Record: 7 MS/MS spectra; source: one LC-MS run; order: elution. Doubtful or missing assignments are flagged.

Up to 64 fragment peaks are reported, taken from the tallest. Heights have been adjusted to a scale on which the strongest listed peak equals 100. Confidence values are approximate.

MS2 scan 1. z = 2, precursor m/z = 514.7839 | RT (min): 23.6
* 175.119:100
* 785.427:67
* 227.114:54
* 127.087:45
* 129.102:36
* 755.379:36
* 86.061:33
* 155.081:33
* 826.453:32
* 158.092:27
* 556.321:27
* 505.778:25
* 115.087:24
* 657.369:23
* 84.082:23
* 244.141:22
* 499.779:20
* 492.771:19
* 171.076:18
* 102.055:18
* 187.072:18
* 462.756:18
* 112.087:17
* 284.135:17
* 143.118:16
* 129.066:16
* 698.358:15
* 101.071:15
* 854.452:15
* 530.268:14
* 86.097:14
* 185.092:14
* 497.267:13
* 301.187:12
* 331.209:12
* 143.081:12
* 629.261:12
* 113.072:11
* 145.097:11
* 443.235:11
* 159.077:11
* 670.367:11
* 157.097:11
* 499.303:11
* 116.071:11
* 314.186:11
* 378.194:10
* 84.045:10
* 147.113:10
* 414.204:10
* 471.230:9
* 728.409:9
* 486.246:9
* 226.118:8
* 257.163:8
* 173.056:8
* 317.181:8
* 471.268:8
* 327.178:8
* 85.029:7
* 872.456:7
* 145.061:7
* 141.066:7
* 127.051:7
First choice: SRGATGPAGVR - 99%
Share of listed intensity explained: 65% | Precursor neutral mass: 1027.553 Da | Termini: one end was not made by the enzyme | Order taken from the database: P7-A8
Annotated peaks:
* 175.119:100 y1
* 785.427:67 y9
* 227.114:54 b2-17
* 127.087:45 int GP-28
* 129.102:36 int GV-28
* 755.379:36 b9
* 86.061:33 n/a
* 155.081:33 int GP
* 826.453:32 a10
* 158.092:27 y1-17
* 556.321:27 y6
* 505.778:25 precursor-18(2+)
* 115.087:24 n/a
* 657.369:23 y7
* 84.082:23 n/a
* 244.141:22 b2
* 499.779:20 n/a
* 492.771:19 n/a
* 171.076:18 n/a
* 102.055:18 n/a
* 187.072:18 n/a
* 462.756:18 y10-17(2+)
* 112.087:17 immonium R-17
* 284.135:17 b3-17
* 143.118:16 n/a
* 129.066:16 int GA
* 698.358:15 b8
* 101.071:15 int GA-28
* 854.452:15 b10
* 530.268:14 b6
* 86.097:14 n/a
* 185.092:14 n/a
* 497.267:13 n/a
* 301.187:12 n/a
* 331.209:12 y3
* 143.081:12 n/a
* 629.261:12 n/a
* 113.072:11 n/a
* 145.097:11 n/a
* 443.235:11 n/a
* 159.077:11 int TG
* 670.367:11 a8
* 157.097:11 int GV
* 499.303:11 y5
* 116.071:11 n/a
* 314.186:11 y3-17
* 378.194:10 b9(2+)
* 84.045:10 n/a
* 147.113:10 n/a
* 414.204:10 n/a
* 471.230:9 n/a
* 728.409:9 y8
* 486.246:9 n/a
* 226.118:8 int GPA
* 257.163:8 y2-17
* 173.056:8 n/a
* 317.181:8 n/a
* 471.268:8 y10(2+)
* 327.178:8 n/a
* 85.029:7 n/a
* 872.456:7 n/a
* 145.061:7 n/a
* 141.066:7 int TG-18
* 127.051:7 n/a

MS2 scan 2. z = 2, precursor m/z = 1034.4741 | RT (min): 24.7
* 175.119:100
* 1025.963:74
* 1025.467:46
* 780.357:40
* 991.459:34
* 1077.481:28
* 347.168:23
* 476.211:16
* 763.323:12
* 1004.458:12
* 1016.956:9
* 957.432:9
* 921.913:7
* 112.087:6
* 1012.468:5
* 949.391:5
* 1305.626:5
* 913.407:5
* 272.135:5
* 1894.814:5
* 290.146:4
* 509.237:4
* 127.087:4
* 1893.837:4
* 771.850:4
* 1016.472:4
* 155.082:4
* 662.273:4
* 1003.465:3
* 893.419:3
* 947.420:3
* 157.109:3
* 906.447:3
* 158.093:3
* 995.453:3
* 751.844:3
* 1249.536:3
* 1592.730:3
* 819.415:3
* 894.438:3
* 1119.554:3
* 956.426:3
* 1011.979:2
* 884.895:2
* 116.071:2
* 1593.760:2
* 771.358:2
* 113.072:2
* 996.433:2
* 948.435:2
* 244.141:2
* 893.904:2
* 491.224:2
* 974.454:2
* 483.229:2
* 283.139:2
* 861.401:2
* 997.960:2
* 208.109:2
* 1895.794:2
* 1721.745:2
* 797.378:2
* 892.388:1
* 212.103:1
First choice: GPAGPQ[Deamidated]GPRGDKGETGEQ[Deamidated]GDR - 98%
Share of listed intensity explained: 86% | Precursor neutral mass: 2066.934 Da | Order taken from the database: G1-P2, P5-Q6, P8-R9, G10-D11, G13-E14, G16-E17
Annotated peaks:
* 175.119:100 y1
* 1025.963:74 precursor-17(2+)
* 1025.467:46 precursor-18(2+)
* 780.357:40 y15(2+)
* 991.459:34 b11
* 1077.481:28 y10
* 347.168:23 y3
* 476.211:16 y4
* 763.323:12 y7
* 1004.458:12 n/a
* 1016.956:9 n/a
* 957.432:9 y19(2+)
* 921.913:7 y18(2+)
* 112.087:6 immonium R-17
* 1012.468:5 n/a
* 949.391:5 y9
* 1305.626:5 b14
* 913.407:5 y18-17(2+)
* 272.135:5 y2-18
* 1894.814:5 n/a
* 290.146:4 y2
* 509.237:4 b6
* 127.087:4 a2
* 1893.837:4 b20
* 771.850:4 y15-17(2+)
* 1016.472:4 n/a
* 155.082:4 b2
* 662.273:4 y6
* 1003.465:3 n/a
* 893.419:3 n/a
* 947.420:3 b20(2+)
* 157.109:3 y1-18
* 906.447:3 n/a
* 158.093:3 y1-17
* 995.453:3 n/a
* 751.844:3 y14(2+)
* 1249.536:3 y12
* 1592.730:3 b17
* 819.415:3 b9
* 894.438:3 n/a
* 1119.554:3 b12
* 956.426:3 n/a
* 1011.979:2 n/a
* 884.895:2 y17-17(2+)
* 116.071:2 n/a
* 1593.760:2 n/a
* 771.358:2 y15-18(2+)
* 113.072:2 n/a
* 996.433:2 n/a
* 948.435:2 y19-18(2+)
* 244.141:2 n/a
* 893.904:2 n/a
* 491.224:2 b6-18
* 974.454:2 n/a
* 483.229:2 n/a
* 283.139:2 b4
* 861.401:2 b18(2+)
* 997.960:2 n/a
* 208.109:2 b3-18
* 1895.794:2 n/a
* 1721.745:2 n/a
* 797.378:2 n/a
* 892.388:1 n/a
* 212.103:1 n/a

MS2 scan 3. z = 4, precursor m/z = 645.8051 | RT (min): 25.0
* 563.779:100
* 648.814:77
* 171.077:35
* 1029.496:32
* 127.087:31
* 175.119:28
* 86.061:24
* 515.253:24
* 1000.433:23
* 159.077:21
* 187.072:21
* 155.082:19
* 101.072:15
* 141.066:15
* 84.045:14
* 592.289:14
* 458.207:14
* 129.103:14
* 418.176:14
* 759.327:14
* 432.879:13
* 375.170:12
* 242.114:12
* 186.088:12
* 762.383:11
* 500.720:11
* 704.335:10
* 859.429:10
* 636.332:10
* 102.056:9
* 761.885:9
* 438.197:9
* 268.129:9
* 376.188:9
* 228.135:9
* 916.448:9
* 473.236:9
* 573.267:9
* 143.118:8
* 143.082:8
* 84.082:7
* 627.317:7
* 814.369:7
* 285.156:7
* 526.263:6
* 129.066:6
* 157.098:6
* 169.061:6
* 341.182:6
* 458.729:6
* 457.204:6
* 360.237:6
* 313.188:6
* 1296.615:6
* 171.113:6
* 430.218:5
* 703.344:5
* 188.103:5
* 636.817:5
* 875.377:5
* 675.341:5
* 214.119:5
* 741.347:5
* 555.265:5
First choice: GESGNKGEP[Oxidation]GAVGQP[Oxidation]GPP[Oxidation]GPSGEEGKR - 65%
Precursor neutral mass: 2579.191 Da
Annotated peaks:
* 563.779:100 y11(2+)
* 648.814:77 y13(2+)
* 171.077:35 int P[Oxidation]G
* 1029.496:32 y10
* 127.087:31 int GP-28
* 175.119:28 y1
* 86.061:24 n/a
* 515.253:24 y10(2+)
* 1000.433:23 b11
* 159.077:21 a2
* 187.072:21 b2
* 155.082:19 int GP
* 101.072:15 immonium Q
* 141.066:15 n/a
* 84.045:14 immonium E-18
* 592.289:14 y12(2+)
* 458.207:14 n/a
* 129.103:14 int VG-28
* 418.176:14 n/a
* 759.327:14 b8
* 432.879:13 y13(3+)
* 375.170:12 n/a
* 242.114:12 int QP[Oxidation]
* 186.088:12 int GQ
* 762.383:11 n/a
* 500.720:11 b11(2+)
* 704.335:10 y14-17(2+)
* 859.429:10 y8
* 636.332:10 n/a
* 102.056:9 immonium E
* 761.885:9 n/a
* 438.197:9 int P[Oxidation]GPP[Oxidation]G
* 268.129:9 int P[Oxidation]GP
* 376.188:9 y11(3+)
* 228.135:9 int GAV
* 916.448:9 y9
* 473.236:9 n/a
* 573.267:9 b6
* 143.118:8 int AV-28
* 143.082:8 int P[Oxidation]G-28
* 84.082:7 immonium K-17
* 627.317:7 n/a
* 814.369:7 n/a
* 285.156:7 int VGQ
* 526.263:6 int P[Oxidation]GAVGQ
* 129.066:6 int GA
* 157.098:6 int VG
* 169.061:6 b2-18
* 341.182:6 int P[Oxidation]GAV
* 458.729:6 y9(2+)
* 457.204:6 n/a
* 360.237:6 y3
* 313.188:6 n/a
* 1296.615:6 y13
* 171.113:6 int AV
* 430.218:5 y8(2+)
* 703.344:5 n/a
* 188.103:5 n/a
* 636.817:5 n/a
* 875.377:5 n/a
* 675.341:5 y6
* 214.119:5 int QP[Oxidation]-28
* 741.347:5 y15(2+)
* 555.265:5 y11-17(2+)

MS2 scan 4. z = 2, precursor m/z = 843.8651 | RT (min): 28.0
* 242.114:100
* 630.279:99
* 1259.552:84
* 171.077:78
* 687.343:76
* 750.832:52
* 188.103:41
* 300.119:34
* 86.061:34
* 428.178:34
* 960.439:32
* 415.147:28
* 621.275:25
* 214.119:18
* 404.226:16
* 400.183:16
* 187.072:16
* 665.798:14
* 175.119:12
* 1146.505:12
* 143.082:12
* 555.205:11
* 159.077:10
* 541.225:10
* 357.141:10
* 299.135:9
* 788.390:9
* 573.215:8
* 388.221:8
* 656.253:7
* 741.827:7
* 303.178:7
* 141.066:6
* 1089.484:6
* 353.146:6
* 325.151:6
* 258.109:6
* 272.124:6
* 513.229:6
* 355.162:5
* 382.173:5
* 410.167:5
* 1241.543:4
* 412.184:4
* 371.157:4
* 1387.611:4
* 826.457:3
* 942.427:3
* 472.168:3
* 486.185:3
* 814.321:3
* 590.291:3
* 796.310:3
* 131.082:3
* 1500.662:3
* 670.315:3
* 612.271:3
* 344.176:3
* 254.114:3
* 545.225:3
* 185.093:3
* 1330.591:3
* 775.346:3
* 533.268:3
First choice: GEP[Oxidation]GAP[Oxidation]GENGTP[Oxidation]GQSGAR - 40%
Precursor neutral mass: 1685.716 Da
Annotated peaks:
* 242.114:100 int P[Oxidation]GA
* 630.279:99 y13(2+)
* 1259.552:84 y13
* 171.077:78 int P[Oxidation]G
* 687.343:76 n/a
* 750.832:52 y16(2+)
* 188.103:41 n/a
* 300.119:34 b3
* 86.061:34 n/a
* 428.178:34 b5
* 960.439:32 y10
* 415.147:28 n/a
* 621.275:25 y13-18(2+)
* 214.119:18 n/a
* 404.226:16 n/a
* 400.183:16 a5
* 187.072:16 b2
* 665.798:14 y14(2+)
* 175.119:12 y1
* 1146.505:12 y12
* 143.082:12 int P[Oxidation]G-28
* 555.205:11 n/a
* 159.077:10 a2
* 541.225:10 b6
* 357.141:10 b4
* 299.135:9 int P[Oxidation]GQ
* 788.390:9 n/a
* 573.215:8 n/a
* 388.221:8 n/a
* 656.253:7 n/a
* 741.827:7 y16-18(2+)
* 303.178:7 y3
* 141.066:6 n/a
* 1089.484:6 y11
* 353.146:6 n/a
* 325.151:6 n/a
* 258.109:6 n/a
* 272.124:6 a3
* 513.229:6 a6
* 355.162:5 int P[Oxidation]GAP[Oxidation]
* 382.173:5 n/a
* 410.167:5 b5-18
* 1241.543:4 y13-18
* 412.184:4 int P[Oxidation]GAP[Oxidation]G
* 371.157:4 int EP[Oxidation]GA
* 1387.611:4 y15
* 826.457:3 n/a
* 942.427:3 y10-18
* 472.168:3 n/a
* 486.185:3 n/a
* 814.321:3 n/a
* 590.291:3 n/a
* 796.310:3 n/a
* 131.082:3 n/a
* 1500.662:3 y16
* 670.315:3 y7-18
* 612.271:3 n/a
* 344.176:3 n/a
* 254.114:3 n/a
* 545.225:3 n/a
* 185.093:3 int AP[Oxidation]
* 1330.591:3 y14
* 775.346:3 n/a
* 533.268:3 n/a

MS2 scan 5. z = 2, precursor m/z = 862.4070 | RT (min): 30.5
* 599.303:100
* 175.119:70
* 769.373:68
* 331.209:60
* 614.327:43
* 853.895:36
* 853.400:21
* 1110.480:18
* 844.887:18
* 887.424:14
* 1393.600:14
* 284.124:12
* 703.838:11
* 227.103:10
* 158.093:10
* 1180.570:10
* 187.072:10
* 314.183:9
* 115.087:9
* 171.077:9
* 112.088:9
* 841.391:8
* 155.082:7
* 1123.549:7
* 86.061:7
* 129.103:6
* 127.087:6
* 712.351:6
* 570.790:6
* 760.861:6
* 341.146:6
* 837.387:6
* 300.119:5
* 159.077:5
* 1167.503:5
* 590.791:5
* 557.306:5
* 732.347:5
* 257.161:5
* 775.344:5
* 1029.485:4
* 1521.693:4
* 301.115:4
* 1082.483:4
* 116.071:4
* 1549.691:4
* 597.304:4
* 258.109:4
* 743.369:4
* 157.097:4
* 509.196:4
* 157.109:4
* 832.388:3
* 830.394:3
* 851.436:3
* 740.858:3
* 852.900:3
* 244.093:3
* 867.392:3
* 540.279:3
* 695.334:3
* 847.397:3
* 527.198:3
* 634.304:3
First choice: GEGGPQ[Deamidated]GPRGSEGPQ[Deamidated]GVR - 98%
Share of listed intensity explained: 88% | Precursor neutral mass: 1722.799 Da | Order taken from the database: G1-E2, P5-Q6, P8-R9, P14-Q15, G16-V17
Annotated peaks:
* 599.303:100 y12(2+)
* 175.119:70 y1
* 769.373:68 y16(2+)
* 331.209:60 y3
* 614.327:43 y6
* 853.895:36 precursor-17(2+)
* 853.400:21 precursor-18(2+)
* 1110.480:18 b12
* 844.887:18 n/a
* 887.424:14 y9
* 1393.600:14 b15
* 284.124:12 int GPQ[Deamidated]
* 703.838:11 y14-17(2+)
* 227.103:10 int PQ[Deamidated]
* 158.093:10 y1-17
* 1180.570:10 y12-17
* 187.072:10 b2
* 314.183:9 y3-17
* 115.087:9 n/a
* 171.077:9 n/a
* 112.088:9 immonium R-17
* 841.391:8 n/a
* 155.082:7 int GP
* 1123.549:7 y11-17
* 86.061:7 n/a
* 129.103:6 int GV-28
* 127.087:6 int GP-28
* 712.351:6 y14(2+)
* 570.790:6 y11(2+)
* 760.861:6 y16-17(2+)
* 341.146:6 int EGGP
* 837.387:6 b9
* 300.119:5 n/a
* 159.077:5 a2
* 1167.503:5 b13
* 590.791:5 y12-17(2+)
* 557.306:5 y5
* 732.347:5 y15-17(2+)
* 257.161:5 y2-17
* 775.344:5 b17(2+)
* 1029.485:4 n/a
* 1521.693:4 a17
* 301.115:4 b4
* 1082.483:4 a12
* 116.071:4 n/a
* 1549.691:4 b17
* 597.304:4 y6-17
* 258.109:4 n/a
* 743.369:4 y7
* 157.097:4 int GV
* 509.196:4 b6-18
* 157.109:4 y1-18
* 832.388:3 n/a
* 830.394:3 y8
* 851.436:3 n/a
* 740.858:3 y15(2+)
* 852.900:3 n/a
* 244.093:3 b3
* 867.392:3 n/a
* 540.279:3 y5-17
* 695.334:3 n/a
* 847.397:3 n/a
* 527.198:3 n/a
* 634.304:3 n/a

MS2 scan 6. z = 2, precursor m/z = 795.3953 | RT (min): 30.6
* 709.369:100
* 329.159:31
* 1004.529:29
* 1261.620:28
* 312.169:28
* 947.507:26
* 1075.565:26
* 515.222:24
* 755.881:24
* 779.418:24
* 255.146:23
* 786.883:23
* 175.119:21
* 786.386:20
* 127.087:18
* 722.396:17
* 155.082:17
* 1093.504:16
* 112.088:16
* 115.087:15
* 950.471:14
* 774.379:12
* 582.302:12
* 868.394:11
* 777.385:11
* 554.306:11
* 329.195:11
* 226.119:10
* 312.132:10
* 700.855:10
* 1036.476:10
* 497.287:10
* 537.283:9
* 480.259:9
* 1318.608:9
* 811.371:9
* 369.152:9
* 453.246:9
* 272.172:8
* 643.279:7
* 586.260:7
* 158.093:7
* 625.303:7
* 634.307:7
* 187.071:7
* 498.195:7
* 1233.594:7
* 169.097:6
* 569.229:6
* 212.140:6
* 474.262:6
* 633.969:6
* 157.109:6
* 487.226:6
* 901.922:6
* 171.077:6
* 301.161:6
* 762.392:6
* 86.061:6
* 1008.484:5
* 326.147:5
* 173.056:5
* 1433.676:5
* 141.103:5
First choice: GDRGEAGPAGPAGPAGPR - 99%
Share of listed intensity explained: 82% | Precursor neutral mass: 1588.776 Da | Termini: one end was not made by the enzyme | Order taken from the database: G1-D2, G4-E5, P8-A9, P11-A12, P14-A15
Annotated peaks:
* 709.369:100 y16(2+)
* 329.159:31 b3
* 1004.529:29 y12
* 1261.620:28 y15
* 312.169:28 y3-17
* 947.507:26 y11
* 1075.565:26 y13
* 515.222:24 b5
* 755.881:24 n/a
* 779.418:24 y9
* 255.146:23 y2-17
* 786.883:23 precursor-17(2+)
* 175.119:21 y1
* 786.386:20 precursor-18(2+)
* 127.087:18 int GP-28
* 722.396:17 y8
* 155.082:17 int GP
* 1093.504:16 b13
* 112.088:16 immonium R-17
* 115.087:15 n/a
* 950.471:14 n/a
* 774.379:12 n/a
* 582.302:12 n/a
* 868.394:11 b10
* 777.385:11 n/a
* 554.306:11 y6
* 329.195:11 y3
* 226.119:10 int AGP
* 312.132:10 b3-17
* 700.855:10 y16-17(2+)
* 1036.476:10 b12
* 497.287:10 y5
* 537.283:9 y6-17
* 480.259:9 y5-17
* 1318.608:9 b16
* 811.371:9 b9
* 369.152:9 b4-17
* 453.246:9 n/a
* 272.172:8 y2
* 643.279:7 b7
* 586.260:7 b6
* 158.093:7 y1-17
* 625.303:7 n/a
* 634.307:7 n/a
* 187.071:7 int GE
* 498.195:7 b5-17
* 1233.594:7 n/a
* 169.097:6 int PA
* 569.229:6 b6-17
* 212.140:6 n/a
* 474.262:6 y11(2+)
* 633.969:6 n/a
* 157.109:6 y1-18
* 487.226:6 a5
* 901.922:6 n/a
* 171.077:6 n/a
* 301.161:6 a3
* 762.392:6 y9-17
* 86.061:6 n/a
* 1008.484:5 a12
* 326.147:5 n/a
* 173.056:5 b2
* 1433.676:5 n/a
* 141.103:5 int PA-28

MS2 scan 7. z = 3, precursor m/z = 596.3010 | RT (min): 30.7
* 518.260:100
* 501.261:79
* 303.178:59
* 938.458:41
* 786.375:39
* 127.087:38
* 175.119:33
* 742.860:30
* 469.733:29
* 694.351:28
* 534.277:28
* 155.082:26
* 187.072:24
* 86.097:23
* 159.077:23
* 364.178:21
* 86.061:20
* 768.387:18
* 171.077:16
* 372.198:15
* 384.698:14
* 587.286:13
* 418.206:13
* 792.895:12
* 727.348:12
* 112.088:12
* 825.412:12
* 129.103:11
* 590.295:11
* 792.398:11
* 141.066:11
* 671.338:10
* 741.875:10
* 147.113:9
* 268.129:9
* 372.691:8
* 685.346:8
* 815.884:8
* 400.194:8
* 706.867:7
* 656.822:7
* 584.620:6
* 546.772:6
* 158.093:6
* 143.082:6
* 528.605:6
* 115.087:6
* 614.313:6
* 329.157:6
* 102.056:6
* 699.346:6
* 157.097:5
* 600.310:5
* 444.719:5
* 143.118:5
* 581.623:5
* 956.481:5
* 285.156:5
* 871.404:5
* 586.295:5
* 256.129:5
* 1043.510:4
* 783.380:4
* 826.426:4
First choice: GETGLRGDIGSP[Oxidation]GRDGAR - 70%
Precursor neutral mass: 1785.881 Da
Annotated peaks:
* 518.260:100 n/a
* 501.261:79 y10(2+)
* 303.178:59 y3
* 938.458:41 n/a
* 786.375:39 b8
* 127.087:38 n/a
* 175.119:33 y1
* 742.860:30 b15(2+)
* 469.733:29 n/a
* 694.351:28 n/a
* 534.277:28 y16(3+)
* 155.082:26 n/a
* 187.072:24 b2
* 86.097:23 immonium L/I
* 159.077:23 a2
* 364.178:21 y7-17(2+)
* 86.061:20 n/a
* 768.387:18 n/a
* 171.077:16 int P[Oxidation]G
* 372.198:15 n/a
* 384.698:14 n/a
* 587.286:13 y12(2+)
* 418.206:13 y4
* 792.895:12 y16-17(2+)+i
* 727.348:12 y7-17
* 112.088:12 immonium R-17
* 825.412:12 n/a
* 129.103:11 n/a
* 590.295:11 precursor-18(3+)
* 792.398:11 y16-17(2+)
* 141.066:11 n/a
* 671.338:10 n/a
* 741.875:10 y15-17(2+)
* 147.113:9 n/a
* 268.129:9 n/a
* 372.691:8 y7(2+)
* 685.346:8 b14(2+)
* 815.884:8 n/a
* 400.194:8 y4-18
* 706.867:7 n/a
* 656.822:7 y13-17(2+)
* 584.620:6 n/a
* 546.772:6 n/a
* 158.093:6 y1-17
* 143.082:6 int P[Oxidation]G-28
* 528.605:6 n/a
* 115.087:6 n/a
* 614.313:6 n/a
* 329.157:6 int RGD
* 102.056:6 immonium E
* 699.346:6 n/a
* 157.097:5 n/a
* 600.310:5 n/a
* 444.719:5 y9(2+)
* 143.118:5 n/a
* 581.623:5 n/a
* 956.481:5 b10
* 285.156:5 n/a
* 871.404:5 y9-17
* 586.295:5 n/a
* 256.129:5 n/a
* 1043.510:4 b11
* 783.380:4 n/a
* 826.426:4 n/a

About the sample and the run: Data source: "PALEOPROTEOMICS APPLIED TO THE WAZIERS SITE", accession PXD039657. 5 mg bone samples digested by eFASP; LC-MS/MS on U3000 RSLC nano-HPLC coupled to Orbitrap Q Exactive Plus. Sample details: material: ancient bone (Pleistocene); extract: eFASP tryptic digest. Digestion of the proteins employed trypsin. Spectra from Q Exactive Plus.